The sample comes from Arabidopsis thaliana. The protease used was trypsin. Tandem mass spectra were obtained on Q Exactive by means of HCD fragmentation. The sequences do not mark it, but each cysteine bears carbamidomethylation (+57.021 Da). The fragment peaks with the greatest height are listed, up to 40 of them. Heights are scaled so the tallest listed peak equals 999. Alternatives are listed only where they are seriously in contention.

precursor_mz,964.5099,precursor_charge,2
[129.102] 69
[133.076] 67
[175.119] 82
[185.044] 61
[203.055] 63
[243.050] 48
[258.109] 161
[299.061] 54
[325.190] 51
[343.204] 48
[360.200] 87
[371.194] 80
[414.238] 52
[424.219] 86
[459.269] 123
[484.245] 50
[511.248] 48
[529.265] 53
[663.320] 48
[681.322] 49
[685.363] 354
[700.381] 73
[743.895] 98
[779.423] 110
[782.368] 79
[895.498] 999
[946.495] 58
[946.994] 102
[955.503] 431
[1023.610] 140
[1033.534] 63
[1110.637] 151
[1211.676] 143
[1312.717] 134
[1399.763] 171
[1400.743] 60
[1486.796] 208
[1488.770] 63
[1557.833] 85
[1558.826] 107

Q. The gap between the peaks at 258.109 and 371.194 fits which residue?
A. The spacing comes out at 113.085. That corresponds to leucine or isoleucine (L/I), residue mass 113.084.

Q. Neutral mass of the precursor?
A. Using (m/z − 1.00728) × 2, the mass is 1927.005 Da.

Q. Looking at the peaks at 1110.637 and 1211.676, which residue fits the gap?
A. A gap of 101.039 fits threonine (T), residue mass 101.048.

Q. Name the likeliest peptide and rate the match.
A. EGALASSTTSKPLPEVGQR (secure, 99%)

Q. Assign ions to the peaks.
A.
175.119 → y1
258.109 → b3
360.200 → y3
371.194 → b4
414.238 → internal-TSKP
424.219 → b5-H2O
459.269 → y4
511.248 → b6-H2O
529.265 → b6
685.363 → y6
700.381 → y13^2
743.895 → y14^2
779.423 → y15^2
895.498 → y8
955.503 → precursor-H2O^2
1023.610 → y9
1033.534 → b11
1110.637 → y10
1211.676 → y11
1312.717 → y12
1399.763 → y13
1486.796 → y14
1557.833 → y15
1558.826 → y15 isotope

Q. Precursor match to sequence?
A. Theory gives m/z 964.5078; the error is then +2.2 ppm.

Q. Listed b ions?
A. b3, b4, b6 and b11.

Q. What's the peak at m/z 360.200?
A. The peak at m/z 360.200 comes from y3, that is, the last 3 residues (GQR), charge 1+.